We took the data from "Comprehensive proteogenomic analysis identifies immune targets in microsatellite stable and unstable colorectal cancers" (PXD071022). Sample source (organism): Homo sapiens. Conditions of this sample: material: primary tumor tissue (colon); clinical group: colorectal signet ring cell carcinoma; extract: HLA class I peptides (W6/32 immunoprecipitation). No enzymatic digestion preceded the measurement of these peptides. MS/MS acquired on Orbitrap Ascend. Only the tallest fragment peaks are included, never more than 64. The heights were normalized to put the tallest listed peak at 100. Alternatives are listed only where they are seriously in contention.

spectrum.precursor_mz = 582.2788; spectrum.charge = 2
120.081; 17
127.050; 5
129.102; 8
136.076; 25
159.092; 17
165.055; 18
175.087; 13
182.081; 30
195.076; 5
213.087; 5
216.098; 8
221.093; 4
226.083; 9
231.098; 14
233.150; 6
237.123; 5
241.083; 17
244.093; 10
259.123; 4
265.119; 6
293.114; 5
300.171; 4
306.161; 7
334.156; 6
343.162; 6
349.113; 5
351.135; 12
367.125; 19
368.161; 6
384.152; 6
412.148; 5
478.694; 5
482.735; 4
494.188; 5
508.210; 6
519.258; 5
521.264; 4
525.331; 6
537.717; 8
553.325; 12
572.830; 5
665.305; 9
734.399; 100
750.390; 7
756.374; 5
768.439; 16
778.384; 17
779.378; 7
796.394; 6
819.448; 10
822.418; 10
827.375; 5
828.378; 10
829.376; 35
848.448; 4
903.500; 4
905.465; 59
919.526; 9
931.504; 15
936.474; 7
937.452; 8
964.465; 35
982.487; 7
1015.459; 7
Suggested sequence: EEGNPRLWY
Chance of being right: 99%
Mods: none
Molecular formula: C53H74N14O16
Calculated monoisotopic mass: 1162.5407 Da
Precursor error: +2.0 ppm
Matched intensity: 50%
Bond coverage: 5 of 8
Precursor neutral mass: 1162.543 Da
Stretches of unproven order: P5-L7
Peak identities: 136.08 (imm Y); 159.09 (imm W); 182.08 (y1); 231.10 (a2); 241.08 (b2-H2O); 300.17 (int(LW)); 368.16 (y2); 412.15 (b4-H2O); 482.74 (b8-H2O++); 553.33 (int(PRLW)); 665.31 (b6-H2O); 734.40 (y5); 778.38 (b7-H2O); 779.38 (b7-NH3); 796.39 (b7); 848.45 (y6); 905.47 (y7); 964.47 (b8-H2O); 982.49 (b8)